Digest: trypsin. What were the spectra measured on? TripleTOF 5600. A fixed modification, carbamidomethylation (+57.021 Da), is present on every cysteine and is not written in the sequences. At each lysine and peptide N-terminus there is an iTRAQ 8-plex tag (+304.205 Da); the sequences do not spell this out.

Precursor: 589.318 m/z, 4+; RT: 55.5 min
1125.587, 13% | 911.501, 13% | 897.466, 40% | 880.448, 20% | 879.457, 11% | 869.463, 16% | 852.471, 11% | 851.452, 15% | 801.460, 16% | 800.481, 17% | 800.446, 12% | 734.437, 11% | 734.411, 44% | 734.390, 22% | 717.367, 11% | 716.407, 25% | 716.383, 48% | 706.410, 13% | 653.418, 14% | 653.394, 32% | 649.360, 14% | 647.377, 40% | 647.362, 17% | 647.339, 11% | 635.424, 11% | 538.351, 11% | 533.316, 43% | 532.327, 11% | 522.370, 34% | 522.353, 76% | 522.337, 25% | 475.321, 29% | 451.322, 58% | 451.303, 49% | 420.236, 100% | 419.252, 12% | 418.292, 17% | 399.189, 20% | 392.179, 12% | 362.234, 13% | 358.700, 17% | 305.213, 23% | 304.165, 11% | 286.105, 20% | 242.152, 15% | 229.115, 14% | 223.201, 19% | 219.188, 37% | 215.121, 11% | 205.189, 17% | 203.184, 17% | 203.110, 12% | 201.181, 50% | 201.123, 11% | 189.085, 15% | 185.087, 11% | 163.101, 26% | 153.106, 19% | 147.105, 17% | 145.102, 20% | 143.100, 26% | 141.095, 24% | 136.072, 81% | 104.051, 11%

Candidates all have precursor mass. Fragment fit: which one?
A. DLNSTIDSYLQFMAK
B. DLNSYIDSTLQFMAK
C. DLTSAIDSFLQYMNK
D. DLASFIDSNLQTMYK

B, that is, DLNSYIDSTLQFMAK. The number of matched b and y ions is 7 for A, 9 for B, 3 for C and 3 for D.

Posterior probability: 0.99
Annotation: {"imm. M": 104.051, "whole tag": 305.213, "int YID": 392.179, "b1": 420.236, "y1": 451.322, "y2": 522.353, "b2": 533.316, "b3": 647.362, "y3": 653.394, "b4-H2O": 716.383, "b4-NH3": 717.367, "b4": 734.390, "a5": 869.463, "b5-H2O": 879.457, "b5-NH3": 880.448, "b5": 897.466, "y5-NH3": 911.501, "b7": 1125.587}